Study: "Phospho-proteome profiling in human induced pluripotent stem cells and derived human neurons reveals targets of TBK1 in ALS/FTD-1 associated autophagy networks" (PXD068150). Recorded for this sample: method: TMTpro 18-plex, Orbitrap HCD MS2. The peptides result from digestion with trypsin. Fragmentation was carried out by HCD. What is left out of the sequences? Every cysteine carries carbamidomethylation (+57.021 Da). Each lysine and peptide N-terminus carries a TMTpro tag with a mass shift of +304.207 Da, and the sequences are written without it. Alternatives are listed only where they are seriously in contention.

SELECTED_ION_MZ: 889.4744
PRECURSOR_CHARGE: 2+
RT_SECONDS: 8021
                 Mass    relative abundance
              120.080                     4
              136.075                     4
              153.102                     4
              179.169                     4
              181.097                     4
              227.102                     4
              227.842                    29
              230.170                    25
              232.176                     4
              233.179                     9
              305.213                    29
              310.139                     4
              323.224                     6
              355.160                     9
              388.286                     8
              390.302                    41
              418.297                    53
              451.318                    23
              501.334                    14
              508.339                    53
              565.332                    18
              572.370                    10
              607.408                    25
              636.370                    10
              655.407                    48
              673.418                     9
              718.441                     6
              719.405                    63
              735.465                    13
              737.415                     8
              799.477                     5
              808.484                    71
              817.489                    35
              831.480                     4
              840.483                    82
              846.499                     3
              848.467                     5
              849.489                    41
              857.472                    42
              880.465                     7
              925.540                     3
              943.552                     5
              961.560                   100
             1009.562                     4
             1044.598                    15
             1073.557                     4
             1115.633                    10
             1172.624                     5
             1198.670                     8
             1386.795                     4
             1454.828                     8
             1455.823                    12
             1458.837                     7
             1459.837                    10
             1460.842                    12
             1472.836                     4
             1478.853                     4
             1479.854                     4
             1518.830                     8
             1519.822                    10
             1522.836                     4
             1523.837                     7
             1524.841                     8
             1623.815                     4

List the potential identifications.
IM[+15.9949]AT[+79.9663]PEQVGK 99%

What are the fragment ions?
227.102 int PE | 305.213 cleaved tag | 355.160 int PEQ | 390.302 a(1) | 418.297 b(1) | 451.318 y(1) | 501.334 b(2)-CH4SO | 508.339 y(2) | 565.332 b(2) | 572.370 b(3)-CH4SO | 607.408 y(3) | 636.370 b(3) | 718.441 y(4)-NH3 | 719.405 b(4)-H3PO4 | 735.465 y(4) | 840.483 p-H3PO4²⁺ | 846.499 y(5)-H2O | 857.472 p-CH4SO²⁺ | 880.465 p-H2O²⁺ | 943.552 y(6)-H2O | 961.560 y(6) | 1044.598 y(7)-H3PO4 | 1073.557 b(7)-H3PO4 | 1115.633 y(8)-H3PO4 | 1172.624 b(8)-H3PO4

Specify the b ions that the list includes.
b1, b2 and b3.

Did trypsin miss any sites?
No missed cleavages.